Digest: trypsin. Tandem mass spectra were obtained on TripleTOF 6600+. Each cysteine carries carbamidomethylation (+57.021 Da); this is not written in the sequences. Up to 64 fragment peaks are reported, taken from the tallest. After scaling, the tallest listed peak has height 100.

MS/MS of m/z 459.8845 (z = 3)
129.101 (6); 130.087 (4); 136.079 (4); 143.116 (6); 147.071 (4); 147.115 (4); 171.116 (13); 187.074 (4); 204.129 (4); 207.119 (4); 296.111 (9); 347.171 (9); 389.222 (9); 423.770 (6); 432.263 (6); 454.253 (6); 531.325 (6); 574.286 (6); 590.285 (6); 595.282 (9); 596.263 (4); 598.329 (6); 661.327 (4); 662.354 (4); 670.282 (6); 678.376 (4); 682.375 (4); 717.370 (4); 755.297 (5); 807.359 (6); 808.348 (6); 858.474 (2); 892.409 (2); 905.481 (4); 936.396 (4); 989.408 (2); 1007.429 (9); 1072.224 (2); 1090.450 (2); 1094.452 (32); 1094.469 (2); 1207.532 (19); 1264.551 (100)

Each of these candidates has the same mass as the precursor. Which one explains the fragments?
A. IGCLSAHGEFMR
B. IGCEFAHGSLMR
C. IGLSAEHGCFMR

The answer is C. b and y ions that find a matching peak: 3 for A, 3 for B and 7 for C.

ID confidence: confident
Peak labels: 1264.551 = y11; 1094.452 = y9; 1207.532 = y10; 171.116 = b2; 1007.429 = y8; 670.282 = y5; 143.116 = a2; 936.396 = y7; 989.408 = y8-H2O